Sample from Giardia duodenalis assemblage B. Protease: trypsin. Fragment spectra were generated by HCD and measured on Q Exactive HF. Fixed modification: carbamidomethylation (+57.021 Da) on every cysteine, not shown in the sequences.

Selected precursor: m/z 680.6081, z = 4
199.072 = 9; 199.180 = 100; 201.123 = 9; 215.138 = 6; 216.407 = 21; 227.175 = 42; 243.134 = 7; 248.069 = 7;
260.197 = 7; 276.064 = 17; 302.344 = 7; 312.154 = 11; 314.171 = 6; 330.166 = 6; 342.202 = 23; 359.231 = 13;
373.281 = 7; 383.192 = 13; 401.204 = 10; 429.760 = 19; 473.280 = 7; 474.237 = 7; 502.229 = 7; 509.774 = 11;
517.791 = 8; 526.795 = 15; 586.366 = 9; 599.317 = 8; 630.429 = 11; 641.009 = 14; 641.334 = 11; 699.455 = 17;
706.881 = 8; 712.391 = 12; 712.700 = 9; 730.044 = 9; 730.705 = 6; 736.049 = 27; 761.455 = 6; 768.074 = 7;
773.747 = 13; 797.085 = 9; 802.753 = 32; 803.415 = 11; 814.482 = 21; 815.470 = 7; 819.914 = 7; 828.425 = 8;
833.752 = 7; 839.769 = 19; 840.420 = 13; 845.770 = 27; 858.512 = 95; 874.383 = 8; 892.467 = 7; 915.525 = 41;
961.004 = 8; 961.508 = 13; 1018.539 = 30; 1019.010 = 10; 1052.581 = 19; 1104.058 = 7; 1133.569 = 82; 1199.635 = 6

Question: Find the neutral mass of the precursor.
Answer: 2718.403 Da. Working: subtract the proton mass 1.00728 from the m/z, then multiply by 4.

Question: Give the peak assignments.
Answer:
473.280 y4
586.366 y5
699.455 y6
814.482 y7
915.525 y8
1052.581 y9
526.795 y9²⁺
1199.635 y10
706.881 y13²⁺
828.425 y15²⁺
892.467 y16²⁺
961.004 y17²⁺
641.009 y17³⁺
1018.539 y18²⁺
736.049 y20³⁺
773.747 y21³⁺
802.753 y22³⁺
845.770 y23³⁺
314.171 b3
401.204 b4
517.791 y9-H2O²⁺
819.914 y15-NH3²⁺
383.192 b4-H2O
312.154 internal LES-H2O
330.166 internal LES
342.202 internal DLL
961.508 y17²⁺ iso1

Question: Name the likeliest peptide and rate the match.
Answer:
#1 ALESIAVDHKQDAAAFHTDLLNIAR 0.99